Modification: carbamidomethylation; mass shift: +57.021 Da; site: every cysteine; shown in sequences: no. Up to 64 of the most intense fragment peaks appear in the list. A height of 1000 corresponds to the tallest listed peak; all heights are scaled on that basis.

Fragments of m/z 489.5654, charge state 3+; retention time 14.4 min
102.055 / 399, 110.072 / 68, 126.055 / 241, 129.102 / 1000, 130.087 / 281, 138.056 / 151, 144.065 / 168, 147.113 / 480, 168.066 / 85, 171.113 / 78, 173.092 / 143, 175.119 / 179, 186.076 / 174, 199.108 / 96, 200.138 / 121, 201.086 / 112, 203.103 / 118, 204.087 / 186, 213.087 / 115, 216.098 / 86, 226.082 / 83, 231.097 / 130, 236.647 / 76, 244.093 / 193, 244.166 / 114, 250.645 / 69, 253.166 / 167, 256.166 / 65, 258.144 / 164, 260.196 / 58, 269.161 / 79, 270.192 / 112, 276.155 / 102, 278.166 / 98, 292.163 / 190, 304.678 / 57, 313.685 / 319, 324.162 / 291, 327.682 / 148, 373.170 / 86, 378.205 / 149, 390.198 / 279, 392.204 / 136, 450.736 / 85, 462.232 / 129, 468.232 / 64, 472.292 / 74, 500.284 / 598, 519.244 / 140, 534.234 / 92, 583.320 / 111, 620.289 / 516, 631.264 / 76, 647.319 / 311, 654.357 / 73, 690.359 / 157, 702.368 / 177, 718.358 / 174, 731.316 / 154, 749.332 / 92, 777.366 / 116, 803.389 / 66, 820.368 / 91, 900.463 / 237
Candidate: IRTEM[+15.9949]AETENEK
ID confidence: firm, 99%
Competing matches: none
Elemental formula: C58H99N17O25S; Theoretical neutral mass: 1465.6719 Da; Precursor mass error: +1.7 ppm; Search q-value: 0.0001; Protein: Calcium-transporting ATPase (sca-1, G5EEK8); Location: 237-248; Protein's organism: Caenorhabditis elegans; Measured neutral mass: 1465.674 Da; Stretches of unproven order: I1-R2, T3-E4
Peak labels:
ion	m/z
y(1)-H2O	129.102
b(4)	500.284
y(5)	620.289
y(1)	147.113
imm E	102.055
b(5)	647.319
b(5)^2	324.162
y(1)-NH3	130.087
y(3)	390.198
b(6)	718.358
b(2)-NH3	253.166
y(2)-H2O	258.144
a(6)	690.359
y(6)-H2O	731.316
y(4)	519.244
b(2)	270.192
b(5)-CH4SO	583.320
y(2)	276.155
int RTEM[+15.9949]	534.234
y(6)	749.332
y(7)	820.368
y(3)-NH3	373.170
a(4)	472.292
b(6)-CH4SO	654.357
b(4)^2	250.645
precursor-CH4SO^3	468.232

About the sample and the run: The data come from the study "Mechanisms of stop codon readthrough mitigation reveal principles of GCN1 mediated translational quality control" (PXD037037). Organisms in this study: Caenorhabditis elegans and Homo sapiens. Protein cleavage by trypsin. Mass spectrometer Q Exactive HF, fragmentation HCD.